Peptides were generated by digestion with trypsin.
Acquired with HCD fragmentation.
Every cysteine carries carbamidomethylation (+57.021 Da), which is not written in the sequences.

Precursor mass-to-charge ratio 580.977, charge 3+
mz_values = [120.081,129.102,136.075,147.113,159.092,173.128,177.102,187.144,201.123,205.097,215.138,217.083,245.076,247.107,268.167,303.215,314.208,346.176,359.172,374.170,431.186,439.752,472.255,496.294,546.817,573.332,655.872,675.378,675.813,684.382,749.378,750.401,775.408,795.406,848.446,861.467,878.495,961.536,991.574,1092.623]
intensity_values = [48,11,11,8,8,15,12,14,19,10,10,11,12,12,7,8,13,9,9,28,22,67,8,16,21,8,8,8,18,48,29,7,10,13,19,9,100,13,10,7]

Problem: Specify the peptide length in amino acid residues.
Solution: Its length is 15 residues.

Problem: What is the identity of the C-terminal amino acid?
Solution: Lysine, symbol K.

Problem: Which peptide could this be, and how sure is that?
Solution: [Gln->pyro-Glu]-QYVGFATLPNQVHRK, probability 99%

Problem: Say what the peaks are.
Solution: imm(F) at 120.08; y1-H2O at 129.10; imm(Y) at 136.08; y1 at 147.11; internal GF-CO at 177.10; internal TL-CO at 187.14; internal GF at 205.10; internal TL at 215.14; a2 at 247.11; y2 at 303.22; a3 at 346.18; b3 at 374.17; b4 at 431.19; y7(2+) at 439.75; y8(2+) at 496.29; y9(2+) at 546.82; y10-H2O(2+) at 573.33; y11(2+) at 655.87; y12-H2O(2+) at 675.38; y12(2+) at 684.38; y7-NH3 at 861.47; y7 at 878.50; y8 at 991.57; y9 at 1092.62

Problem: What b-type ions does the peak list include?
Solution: b3 and b4.

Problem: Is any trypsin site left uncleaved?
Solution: 1 found, after R14.